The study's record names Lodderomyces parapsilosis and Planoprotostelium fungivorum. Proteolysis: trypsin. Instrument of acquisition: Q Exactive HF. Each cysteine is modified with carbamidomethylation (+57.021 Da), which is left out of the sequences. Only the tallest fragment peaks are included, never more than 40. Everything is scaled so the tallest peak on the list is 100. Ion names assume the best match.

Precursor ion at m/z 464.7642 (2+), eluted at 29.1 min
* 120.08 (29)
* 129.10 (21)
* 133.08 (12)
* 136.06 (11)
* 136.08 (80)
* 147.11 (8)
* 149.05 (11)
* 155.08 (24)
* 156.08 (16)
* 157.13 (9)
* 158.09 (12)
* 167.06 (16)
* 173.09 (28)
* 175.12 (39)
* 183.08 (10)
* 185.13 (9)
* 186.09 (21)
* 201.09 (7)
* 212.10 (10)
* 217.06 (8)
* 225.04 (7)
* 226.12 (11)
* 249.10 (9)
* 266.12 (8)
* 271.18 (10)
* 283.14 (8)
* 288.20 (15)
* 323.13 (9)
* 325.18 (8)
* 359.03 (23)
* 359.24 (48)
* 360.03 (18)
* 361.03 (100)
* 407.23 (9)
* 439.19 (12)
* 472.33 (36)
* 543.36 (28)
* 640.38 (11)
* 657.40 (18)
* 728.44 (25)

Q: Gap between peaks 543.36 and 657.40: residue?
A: Difference 114.04, in line with asparagine (N) (residue mass 114.04).

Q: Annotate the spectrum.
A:
ion	m/z
y1-NH3	158.09
a2	173.09
y1	175.12
b2-H2O	183.08
b2	201.09
y2-NH3	271.18
y2	288.20
y3	359.24
b5-H2O	439.19
y4	472.33
y5	543.36
y6-NH3	640.38
y6	657.40
y7	728.44

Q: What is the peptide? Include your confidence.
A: {"EAANALAIR": "high, 99%"}

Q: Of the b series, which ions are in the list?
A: b2.

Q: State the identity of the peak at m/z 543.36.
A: m/z 543.36 corresponds to y5, i.e. the last 5 residues (ALAIR), charge 1+.

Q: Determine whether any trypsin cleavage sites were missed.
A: No.

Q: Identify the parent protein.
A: Coagulation factor 5/8 type domain-containing protein (PROFUN_04423, A0A2P6NVK3, Planoprotostelium fungivorum), residues 265 to 273.